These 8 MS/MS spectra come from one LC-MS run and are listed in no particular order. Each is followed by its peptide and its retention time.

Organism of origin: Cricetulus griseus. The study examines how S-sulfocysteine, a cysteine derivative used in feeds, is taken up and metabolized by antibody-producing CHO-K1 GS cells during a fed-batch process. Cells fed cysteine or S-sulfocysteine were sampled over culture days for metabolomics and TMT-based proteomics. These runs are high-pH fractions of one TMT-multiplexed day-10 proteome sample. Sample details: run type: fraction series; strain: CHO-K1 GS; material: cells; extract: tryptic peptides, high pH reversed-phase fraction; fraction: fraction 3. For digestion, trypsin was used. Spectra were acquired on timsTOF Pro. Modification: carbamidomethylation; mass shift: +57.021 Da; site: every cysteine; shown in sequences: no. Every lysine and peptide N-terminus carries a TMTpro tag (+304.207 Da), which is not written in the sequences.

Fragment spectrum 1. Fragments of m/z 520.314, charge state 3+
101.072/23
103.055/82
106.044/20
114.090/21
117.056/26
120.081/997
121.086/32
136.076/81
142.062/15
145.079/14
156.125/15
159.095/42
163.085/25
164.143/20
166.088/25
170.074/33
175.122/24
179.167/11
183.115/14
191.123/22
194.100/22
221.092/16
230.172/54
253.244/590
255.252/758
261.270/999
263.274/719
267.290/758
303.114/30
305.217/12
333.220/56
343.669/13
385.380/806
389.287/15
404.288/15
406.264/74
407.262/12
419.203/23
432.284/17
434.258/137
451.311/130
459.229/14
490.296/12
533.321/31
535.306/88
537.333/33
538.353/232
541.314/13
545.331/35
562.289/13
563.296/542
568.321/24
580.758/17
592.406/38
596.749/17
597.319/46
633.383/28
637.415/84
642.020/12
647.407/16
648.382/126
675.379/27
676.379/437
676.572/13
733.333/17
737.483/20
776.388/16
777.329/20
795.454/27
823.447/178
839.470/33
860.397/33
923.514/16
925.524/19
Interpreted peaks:
Imm-F	120.08
Imm-F M+1	121.09
a1	406.26
b1	434.26
y1	451.31
a2	535.31
y2	538.35
b2	563.30
y3	637.42
a3	648.38
b3	676.38
a4	795.45
b4	823.45
Proposed sequence: EELFVVSK 0.99
RT: 115.2 min

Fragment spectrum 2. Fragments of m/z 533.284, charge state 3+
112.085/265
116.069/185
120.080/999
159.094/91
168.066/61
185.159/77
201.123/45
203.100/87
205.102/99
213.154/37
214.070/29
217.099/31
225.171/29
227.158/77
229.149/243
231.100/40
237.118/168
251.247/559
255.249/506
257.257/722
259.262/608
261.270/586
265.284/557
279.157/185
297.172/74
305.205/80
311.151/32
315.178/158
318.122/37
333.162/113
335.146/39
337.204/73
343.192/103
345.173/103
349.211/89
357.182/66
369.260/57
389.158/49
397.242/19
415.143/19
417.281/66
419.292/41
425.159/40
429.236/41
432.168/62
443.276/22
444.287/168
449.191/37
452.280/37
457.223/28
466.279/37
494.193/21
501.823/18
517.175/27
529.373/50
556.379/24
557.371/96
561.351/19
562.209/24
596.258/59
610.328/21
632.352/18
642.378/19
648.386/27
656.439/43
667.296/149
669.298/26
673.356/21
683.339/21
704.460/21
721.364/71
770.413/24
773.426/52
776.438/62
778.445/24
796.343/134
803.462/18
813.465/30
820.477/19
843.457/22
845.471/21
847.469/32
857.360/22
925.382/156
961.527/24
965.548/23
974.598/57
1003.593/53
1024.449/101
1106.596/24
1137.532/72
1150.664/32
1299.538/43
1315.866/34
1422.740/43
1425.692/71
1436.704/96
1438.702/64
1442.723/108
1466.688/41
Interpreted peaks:
Imm-R-NH3	112.09
Imm-F	120.08
y2-NH3	318.12
y2	335.15
y3-NH3	432.17
y3	449.19
b5++	466.28
b2-NH3	557.37
y4	596.26
b8++	632.35
b3-NH3	656.44
y5	667.30
y6	796.34
y7	925.38
y8	1024.45
y9	1137.53
Proposed sequence: RLVEEAFNCR 0.99
RT: 83.1 min

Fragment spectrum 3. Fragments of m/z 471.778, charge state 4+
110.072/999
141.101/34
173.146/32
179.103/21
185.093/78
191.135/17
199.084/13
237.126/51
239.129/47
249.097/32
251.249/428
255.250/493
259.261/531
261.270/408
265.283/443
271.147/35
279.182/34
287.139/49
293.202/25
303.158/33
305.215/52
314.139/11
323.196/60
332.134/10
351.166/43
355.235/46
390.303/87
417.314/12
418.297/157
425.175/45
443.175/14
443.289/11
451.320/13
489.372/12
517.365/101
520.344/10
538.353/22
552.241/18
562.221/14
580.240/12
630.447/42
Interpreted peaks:
Imm-H	110.07
intact tag	305.22
a1	390.30
b1	418.30
int PDTE	443.18
y1	451.32
a2	489.37
b2	517.37
y2-H2O	520.34
y2	538.35
b3	630.45
Proposed sequence: IVLHPDTEHSK 0.95
RT: 66.4 min

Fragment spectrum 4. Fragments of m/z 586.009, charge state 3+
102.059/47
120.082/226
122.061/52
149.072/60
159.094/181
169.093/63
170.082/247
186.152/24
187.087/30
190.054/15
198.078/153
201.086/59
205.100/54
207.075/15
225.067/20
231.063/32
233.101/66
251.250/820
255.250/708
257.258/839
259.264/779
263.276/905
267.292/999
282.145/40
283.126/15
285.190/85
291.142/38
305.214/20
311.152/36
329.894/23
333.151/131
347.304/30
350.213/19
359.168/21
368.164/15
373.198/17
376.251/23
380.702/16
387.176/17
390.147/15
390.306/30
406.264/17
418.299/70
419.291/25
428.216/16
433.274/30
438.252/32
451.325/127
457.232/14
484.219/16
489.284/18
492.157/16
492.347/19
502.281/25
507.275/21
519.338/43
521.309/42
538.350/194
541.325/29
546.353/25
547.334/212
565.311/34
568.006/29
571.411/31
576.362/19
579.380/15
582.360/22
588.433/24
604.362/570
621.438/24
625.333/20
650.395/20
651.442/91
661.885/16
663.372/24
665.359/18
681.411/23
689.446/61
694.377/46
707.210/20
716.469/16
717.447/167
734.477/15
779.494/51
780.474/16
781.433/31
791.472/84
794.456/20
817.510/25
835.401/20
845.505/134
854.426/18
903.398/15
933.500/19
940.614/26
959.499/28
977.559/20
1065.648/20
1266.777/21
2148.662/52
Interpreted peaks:
intact tag	305.21
a1	390.31
b1	418.30
y1	451.33
a2	519.34
y2	538.35
b2	547.33
a3	576.36
b3	604.36
y3	651.44
b4	717.45
y4	780.47
a5	817.51
b5	845.51
Proposed sequence: LEGLQMELSK 0.99
RT: 127.1 min

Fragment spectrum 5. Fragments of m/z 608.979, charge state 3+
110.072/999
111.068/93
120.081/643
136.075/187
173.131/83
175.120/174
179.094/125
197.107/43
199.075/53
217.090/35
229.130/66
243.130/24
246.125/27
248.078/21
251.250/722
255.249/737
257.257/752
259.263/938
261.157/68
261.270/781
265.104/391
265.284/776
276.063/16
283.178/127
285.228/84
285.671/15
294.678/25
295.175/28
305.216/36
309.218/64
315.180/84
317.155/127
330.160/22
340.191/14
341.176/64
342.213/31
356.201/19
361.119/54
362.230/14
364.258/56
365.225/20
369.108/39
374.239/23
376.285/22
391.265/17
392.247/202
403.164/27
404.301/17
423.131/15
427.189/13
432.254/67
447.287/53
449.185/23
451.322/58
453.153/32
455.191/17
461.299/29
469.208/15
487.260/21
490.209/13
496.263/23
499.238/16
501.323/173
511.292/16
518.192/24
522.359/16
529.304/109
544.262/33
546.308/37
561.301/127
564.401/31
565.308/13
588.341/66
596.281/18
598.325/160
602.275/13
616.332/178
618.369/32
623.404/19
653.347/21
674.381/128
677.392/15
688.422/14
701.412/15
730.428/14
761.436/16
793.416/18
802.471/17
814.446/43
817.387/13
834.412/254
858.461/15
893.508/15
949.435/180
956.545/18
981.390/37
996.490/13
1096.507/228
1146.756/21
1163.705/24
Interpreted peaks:
Imm-H	110.07
Imm-F	120.08
y1	175.12
intact tag	305.22
a1	364.26
b1	392.25
int CLE	403.16
int FDC	423.13
y4	432.25
b6-H2O++	487.26
b6++	496.26
b2-H2O	511.29
int DCLE	518.19
b2	529.30
y5-NH3	544.26
y5	561.30
a3	588.34
b3-H2O	598.33
b3	616.33
y6	674.38
y7-NH3	817.39
y7	834.41
y8	949.44
y9	1096.51
Proposed sequence: SHSIFDCLESAVR 0.99
RT: 119.1 min

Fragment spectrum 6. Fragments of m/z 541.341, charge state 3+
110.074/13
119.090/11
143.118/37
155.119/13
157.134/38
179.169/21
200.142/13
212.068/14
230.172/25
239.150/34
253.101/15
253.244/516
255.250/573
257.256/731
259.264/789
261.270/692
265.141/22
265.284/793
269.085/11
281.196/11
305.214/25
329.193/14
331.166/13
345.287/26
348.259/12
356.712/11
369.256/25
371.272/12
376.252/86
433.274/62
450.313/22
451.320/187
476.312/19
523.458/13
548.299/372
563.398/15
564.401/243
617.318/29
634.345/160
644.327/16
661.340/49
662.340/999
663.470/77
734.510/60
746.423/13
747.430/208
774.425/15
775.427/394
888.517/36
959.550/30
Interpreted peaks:
intact tag	305.21
a1	348.26
b1	376.25
b2	433.27
y1	451.32
b3	548.30
y2	564.40
a4	634.35
b4-H2O	644.33
b4	662.34
y3	663.47
y4	734.51
a5	747.43
b5	775.43
b6	888.52
b7	959.55
Proposed sequence: AGDNILAVLK 0.99
RT: 137.2 min

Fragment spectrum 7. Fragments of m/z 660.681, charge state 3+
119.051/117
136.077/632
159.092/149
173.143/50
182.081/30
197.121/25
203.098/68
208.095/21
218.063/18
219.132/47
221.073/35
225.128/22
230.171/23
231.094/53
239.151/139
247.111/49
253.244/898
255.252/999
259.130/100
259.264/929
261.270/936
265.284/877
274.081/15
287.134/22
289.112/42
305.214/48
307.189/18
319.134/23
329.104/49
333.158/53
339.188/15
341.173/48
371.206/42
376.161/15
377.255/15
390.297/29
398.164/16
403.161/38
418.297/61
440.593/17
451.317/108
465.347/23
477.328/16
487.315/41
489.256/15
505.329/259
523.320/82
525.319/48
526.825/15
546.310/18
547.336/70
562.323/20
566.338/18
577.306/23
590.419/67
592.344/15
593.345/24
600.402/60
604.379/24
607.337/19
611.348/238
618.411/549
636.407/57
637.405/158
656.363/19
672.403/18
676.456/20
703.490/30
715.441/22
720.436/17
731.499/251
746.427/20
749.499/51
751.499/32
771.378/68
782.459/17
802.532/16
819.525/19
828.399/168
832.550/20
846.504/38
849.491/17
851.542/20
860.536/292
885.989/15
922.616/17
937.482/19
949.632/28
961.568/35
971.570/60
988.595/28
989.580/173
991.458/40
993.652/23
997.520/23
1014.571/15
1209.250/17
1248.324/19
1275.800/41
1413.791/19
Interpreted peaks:
Imm-Y	136.08
intact tag	305.21
b1	418.30
y1	451.32
b2-H2O	487.32
b2	505.33
a3	590.42
b3-H2O	600.40
y2	611.35
b3	618.41
b4	731.50
y3	771.38
y4	828.40
b5	860.54
b6-H2O	971.57
b6	989.58
y5	991.46
Proposed sequence: LSLLEEYGCCK 0.99
RT: 130.4 min

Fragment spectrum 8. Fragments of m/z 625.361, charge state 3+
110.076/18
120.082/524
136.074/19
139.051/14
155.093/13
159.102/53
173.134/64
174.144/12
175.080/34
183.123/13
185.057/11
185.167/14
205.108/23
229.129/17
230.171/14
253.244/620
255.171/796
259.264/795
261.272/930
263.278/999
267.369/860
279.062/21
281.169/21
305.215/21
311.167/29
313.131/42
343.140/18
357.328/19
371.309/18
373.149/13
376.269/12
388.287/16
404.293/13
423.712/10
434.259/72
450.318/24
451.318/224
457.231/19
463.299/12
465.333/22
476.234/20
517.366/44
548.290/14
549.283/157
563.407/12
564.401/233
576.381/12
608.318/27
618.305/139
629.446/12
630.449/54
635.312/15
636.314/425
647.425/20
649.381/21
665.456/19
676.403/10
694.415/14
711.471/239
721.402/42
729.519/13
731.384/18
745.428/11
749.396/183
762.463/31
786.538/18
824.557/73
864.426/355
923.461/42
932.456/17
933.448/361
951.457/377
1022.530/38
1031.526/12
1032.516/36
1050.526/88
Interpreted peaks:
Imm-F	120.08
intact tag	305.22
b1	434.26
y1	451.32
b2	549.28
y2	564.40
a3	608.32
b3-H2O	618.31
b3	636.31
y3	711.47
a4	721.40
b4-H2O	731.38
b4	749.40
y4	824.56
b5	864.43
a6	923.46
b6-H2O	933.45
b6	951.46
a7	1022.53
b7-H2O	1032.52
b7	1050.53
Proposed sequence: EDSLDSVLFLK 0.99
RT: 150.2 min